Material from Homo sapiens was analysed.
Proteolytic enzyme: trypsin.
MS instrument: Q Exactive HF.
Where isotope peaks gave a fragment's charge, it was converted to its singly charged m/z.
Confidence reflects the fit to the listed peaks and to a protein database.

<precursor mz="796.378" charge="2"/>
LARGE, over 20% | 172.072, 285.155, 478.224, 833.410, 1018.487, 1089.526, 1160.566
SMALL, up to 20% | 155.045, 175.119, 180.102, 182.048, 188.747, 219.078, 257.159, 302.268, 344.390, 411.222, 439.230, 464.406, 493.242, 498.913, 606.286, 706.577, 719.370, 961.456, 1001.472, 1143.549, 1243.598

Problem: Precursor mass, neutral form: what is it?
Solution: The expression (m/z − 1.00728) × 2 evaluates to 1590.741 Da.

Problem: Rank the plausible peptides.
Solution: GNLM(ox)AAGQNLQSSER - 0.99

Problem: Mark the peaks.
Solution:
| m/z | ion |
|---|---|
| 175.119 | y1 |
| 478.224 | y4 |
| 606.286 | y5 |
| 719.370 | y6 |
| 833.410 | y7 |
| 961.456 | y8 |
| 1018.487 | y9 |
| 1089.526 | y10 |
| 1160.566 | y11 |
| 172.072 | b2 |
| 285.155 | b3 |
| 1001.472 | y9-NH3 |
| 1143.549 | y11-NH3 |
| 1243.598 | y12-CH4SO |
| 155.045 | b2-NH3 |
| 439.230 | b5-CH4SO |
| 257.159 | a3 |
| 219.078 | M(ox)A internal |

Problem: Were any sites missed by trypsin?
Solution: Zero.

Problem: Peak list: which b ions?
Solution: b2 and b3.